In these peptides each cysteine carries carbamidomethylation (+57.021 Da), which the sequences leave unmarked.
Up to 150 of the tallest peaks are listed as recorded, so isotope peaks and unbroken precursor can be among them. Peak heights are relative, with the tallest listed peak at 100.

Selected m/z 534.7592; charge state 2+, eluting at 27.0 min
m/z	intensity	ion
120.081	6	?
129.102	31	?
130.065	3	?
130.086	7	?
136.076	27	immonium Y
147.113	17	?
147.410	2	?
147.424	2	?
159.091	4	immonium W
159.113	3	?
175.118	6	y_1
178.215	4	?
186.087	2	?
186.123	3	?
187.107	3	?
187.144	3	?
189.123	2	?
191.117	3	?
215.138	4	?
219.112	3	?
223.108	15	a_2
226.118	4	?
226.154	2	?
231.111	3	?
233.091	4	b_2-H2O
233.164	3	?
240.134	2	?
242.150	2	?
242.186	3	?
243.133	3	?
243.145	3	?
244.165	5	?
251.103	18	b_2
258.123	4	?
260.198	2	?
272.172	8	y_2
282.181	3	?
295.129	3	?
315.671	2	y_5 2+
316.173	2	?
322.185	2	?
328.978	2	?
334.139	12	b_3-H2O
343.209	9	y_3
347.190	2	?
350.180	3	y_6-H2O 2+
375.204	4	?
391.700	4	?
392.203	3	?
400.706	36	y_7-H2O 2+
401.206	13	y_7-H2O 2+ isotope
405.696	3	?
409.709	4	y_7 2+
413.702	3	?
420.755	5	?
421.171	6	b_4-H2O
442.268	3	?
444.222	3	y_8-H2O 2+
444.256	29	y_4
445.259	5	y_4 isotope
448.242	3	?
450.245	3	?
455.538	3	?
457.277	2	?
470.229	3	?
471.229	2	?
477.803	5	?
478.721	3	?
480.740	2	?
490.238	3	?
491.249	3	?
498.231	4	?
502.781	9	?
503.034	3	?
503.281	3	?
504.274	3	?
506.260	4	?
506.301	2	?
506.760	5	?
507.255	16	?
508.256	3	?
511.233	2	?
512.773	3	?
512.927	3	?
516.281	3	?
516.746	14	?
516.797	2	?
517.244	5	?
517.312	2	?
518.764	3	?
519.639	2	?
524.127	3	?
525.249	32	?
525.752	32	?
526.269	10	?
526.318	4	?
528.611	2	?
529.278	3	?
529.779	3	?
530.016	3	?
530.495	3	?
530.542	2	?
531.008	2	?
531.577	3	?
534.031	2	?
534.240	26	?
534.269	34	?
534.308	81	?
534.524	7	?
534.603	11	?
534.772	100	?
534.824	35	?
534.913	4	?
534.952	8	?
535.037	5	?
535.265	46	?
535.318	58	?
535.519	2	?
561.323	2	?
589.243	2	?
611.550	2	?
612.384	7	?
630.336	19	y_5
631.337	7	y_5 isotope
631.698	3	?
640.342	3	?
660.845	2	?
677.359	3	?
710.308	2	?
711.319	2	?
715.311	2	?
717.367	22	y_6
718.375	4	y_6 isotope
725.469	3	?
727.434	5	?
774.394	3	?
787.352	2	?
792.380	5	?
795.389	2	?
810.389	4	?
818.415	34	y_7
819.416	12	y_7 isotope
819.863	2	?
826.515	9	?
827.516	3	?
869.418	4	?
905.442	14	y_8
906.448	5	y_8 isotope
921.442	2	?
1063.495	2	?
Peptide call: YSTSWTAPR
Match confidence: 0.99
Not ruled out: none close
Formula: C48H69N13O15
Calculated mass: 1067.5036 Da
Error: +0.2 ppm
Explained intensity: 26%
Cleavages seen: 8 of 8

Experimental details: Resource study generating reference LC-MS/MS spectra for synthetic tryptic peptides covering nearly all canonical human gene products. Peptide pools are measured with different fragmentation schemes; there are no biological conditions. MS/MS fragmentation: HCD. Origin: chemical peptide synthesis.